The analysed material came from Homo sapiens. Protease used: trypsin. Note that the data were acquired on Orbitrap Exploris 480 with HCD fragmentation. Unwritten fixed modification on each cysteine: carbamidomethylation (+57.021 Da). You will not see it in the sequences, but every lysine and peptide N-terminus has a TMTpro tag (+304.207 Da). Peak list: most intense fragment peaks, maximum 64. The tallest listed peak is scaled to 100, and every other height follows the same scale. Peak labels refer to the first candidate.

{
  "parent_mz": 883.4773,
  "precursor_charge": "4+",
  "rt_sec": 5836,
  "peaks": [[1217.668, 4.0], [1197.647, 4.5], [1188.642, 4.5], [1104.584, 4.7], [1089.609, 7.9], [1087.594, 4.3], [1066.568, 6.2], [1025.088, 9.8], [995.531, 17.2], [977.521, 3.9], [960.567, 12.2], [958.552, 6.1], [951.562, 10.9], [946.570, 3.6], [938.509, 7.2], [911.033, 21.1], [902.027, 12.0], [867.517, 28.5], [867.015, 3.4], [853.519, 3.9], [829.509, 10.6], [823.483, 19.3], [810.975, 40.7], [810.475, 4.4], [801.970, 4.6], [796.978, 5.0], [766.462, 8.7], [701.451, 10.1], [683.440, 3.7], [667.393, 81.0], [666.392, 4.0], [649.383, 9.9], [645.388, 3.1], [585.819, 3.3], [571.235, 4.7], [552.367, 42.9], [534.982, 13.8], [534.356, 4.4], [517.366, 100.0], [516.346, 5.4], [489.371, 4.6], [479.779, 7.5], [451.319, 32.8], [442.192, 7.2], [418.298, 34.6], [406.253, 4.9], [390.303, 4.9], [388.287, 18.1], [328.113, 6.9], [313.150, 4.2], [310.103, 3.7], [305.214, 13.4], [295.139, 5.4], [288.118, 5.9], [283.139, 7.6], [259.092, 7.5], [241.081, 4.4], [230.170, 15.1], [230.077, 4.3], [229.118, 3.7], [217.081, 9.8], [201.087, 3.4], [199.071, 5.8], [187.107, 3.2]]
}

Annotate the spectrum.
451.32 y1
552.37 y2
667.39 y3
766.46 y4
823.48 y5
938.51 y6
995.53 y7
1066.57 y8
418.30 b1
517.37 b2
701.45 b4
829.51 b5
958.55 b6
1087.59 b7
1188.64 b8
810.98 b9++
867.52 b10++
911.03 b11++
960.57 b12++
1025.09 b13++
1089.61 b14++
1197.65 b16++
534.36 y2-H2O
649.38 y3-H2O
977.52 y7-H2O
683.44 b4-H2O
801.97 b9-H2O++
902.03 b11-H2O++
951.56 b12-H2O++
390.30 a1
489.37 a2
187.11 SV internal
199.07 ES-H2O internal
201.09 EA internal
217.08 ES internal
229.12 VE internal
230.08 GDG internal
241.08 EE-H2O internal
259.09 EE internal
288.12 SEA internal
295.14 PSQ-H2O internal
313.15 PSQ internal
442.19 PSQE internal
571.24 PSQEE internal
305.21 whole tag

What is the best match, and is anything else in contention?
1. LVPSQEETKLSVEESEAAGDGVDTK - 0.99

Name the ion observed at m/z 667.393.
The ion observed at m/z 667.393 is y3. It represents the last 3 residues (DTK), charge 1+.